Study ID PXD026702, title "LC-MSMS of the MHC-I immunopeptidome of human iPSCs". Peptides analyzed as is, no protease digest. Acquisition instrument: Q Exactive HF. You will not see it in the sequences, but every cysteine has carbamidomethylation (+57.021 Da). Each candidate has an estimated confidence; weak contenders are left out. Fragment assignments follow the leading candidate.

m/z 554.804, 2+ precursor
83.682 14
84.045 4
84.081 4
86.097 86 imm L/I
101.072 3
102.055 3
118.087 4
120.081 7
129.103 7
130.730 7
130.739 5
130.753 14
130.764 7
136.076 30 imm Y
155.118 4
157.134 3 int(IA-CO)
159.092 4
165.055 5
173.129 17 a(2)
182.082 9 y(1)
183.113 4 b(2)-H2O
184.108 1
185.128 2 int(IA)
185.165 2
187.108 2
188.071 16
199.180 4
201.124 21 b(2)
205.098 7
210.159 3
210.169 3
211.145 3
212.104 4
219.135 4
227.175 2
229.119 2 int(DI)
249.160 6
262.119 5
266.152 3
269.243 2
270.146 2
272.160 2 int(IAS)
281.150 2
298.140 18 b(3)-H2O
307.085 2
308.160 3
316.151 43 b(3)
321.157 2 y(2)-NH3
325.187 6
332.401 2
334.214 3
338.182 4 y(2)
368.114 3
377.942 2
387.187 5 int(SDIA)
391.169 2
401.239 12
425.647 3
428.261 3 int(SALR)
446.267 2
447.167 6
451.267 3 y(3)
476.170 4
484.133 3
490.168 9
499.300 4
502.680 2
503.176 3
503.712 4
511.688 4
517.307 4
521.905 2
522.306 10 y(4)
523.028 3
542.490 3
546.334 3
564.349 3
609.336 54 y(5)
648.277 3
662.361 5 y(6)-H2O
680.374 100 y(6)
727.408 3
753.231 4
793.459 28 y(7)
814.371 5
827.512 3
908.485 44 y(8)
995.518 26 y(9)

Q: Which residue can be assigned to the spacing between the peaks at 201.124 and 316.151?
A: A difference of 115.027 is observed; it matches aspartate (D), residue mass 115.027.

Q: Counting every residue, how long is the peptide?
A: 10 amino acid residues.

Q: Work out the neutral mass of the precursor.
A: 1107.593 Da, from (m/z − 1.00728) × 2.

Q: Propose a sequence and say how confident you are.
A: LSDIASALRY, probability 0.99

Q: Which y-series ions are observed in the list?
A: y1, y2, y3, y4, y5, y6, y7, y8 and y9.

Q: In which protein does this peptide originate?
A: Inhibitor of nuclear factor kappa-B kinase subunit beta (IKBKB, O14920), residues 126 to 135.

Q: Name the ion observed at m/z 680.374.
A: m/z 680.374 represents y(6), namely the last 6 residues (ASALRY), charge 1+.

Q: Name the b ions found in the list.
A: b2 and b3.